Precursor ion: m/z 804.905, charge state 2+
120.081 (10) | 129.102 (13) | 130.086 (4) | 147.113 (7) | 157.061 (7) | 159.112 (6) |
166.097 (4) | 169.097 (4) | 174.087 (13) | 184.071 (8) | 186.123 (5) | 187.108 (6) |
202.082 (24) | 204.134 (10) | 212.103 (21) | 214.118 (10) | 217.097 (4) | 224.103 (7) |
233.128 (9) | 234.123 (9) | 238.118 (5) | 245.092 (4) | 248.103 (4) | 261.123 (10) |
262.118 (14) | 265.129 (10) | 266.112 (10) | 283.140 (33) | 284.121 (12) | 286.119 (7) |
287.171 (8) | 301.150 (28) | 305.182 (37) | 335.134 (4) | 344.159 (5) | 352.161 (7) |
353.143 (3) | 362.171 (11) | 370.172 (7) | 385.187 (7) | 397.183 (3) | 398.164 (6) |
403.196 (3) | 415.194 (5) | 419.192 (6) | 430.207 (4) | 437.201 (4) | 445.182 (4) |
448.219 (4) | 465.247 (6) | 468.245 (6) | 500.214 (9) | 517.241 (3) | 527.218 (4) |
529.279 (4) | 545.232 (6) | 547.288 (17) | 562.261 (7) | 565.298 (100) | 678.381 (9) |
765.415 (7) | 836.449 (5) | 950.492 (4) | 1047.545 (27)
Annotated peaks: 120.081 immonium F, 129.102 y1-H2O+, 130.086 y1-NH3+, 147.113 y1+, 174.087 a2+, 184.071 b2-H2O+, 186.123 y2-H2O+, 187.108 y2-NH3+, 202.082 b2+, 204.134 y2+, 212.103 internal PN, 214.118 internal VN, 233.128 internal PY-CO, 234.123 internal NF-CO, 261.123 internal PY, 262.118 internal NF, 283.140 b3-H2O+, 284.121 b3-NH3+, 287.171 y3-H2O+, 301.150 b3+, 305.182 y3+, 344.159 internal PYT-H2O, 362.171 internal PYT, 370.172 internal PNAS, 397.183 b4-H2O+, 398.164 b4-NH3+, 415.194 b4+, 419.192 internal PYTG, 430.207 internal FPNA, 448.219 internal SVNF, 468.245 y4+, 545.232 b5-NH3+, 547.288 y5-H2O+, 562.261 b5+, 565.298 y5+, 678.381 y6+, 765.415 y7+, 836.449 y8+, 950.492 y9+, 1047.545 y10+
Peptide: NSVNFPNASLPYTGK
Estimated confidence: 0.80
Competing matches: NSVNFPNASIPYTGK (0.15)
The I/L forms fit the peaks equally well.
Observed mass: 1607.795 Da

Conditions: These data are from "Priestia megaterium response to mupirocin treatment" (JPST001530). The sample originates from Priestia megaterium NBRC 15308 = ATCC 14581. Conditions of this sample: strain: NBRC 15308 (ATCC 14581). Proteins were subjected to digestion with trypsin. MS used: Q Exactive.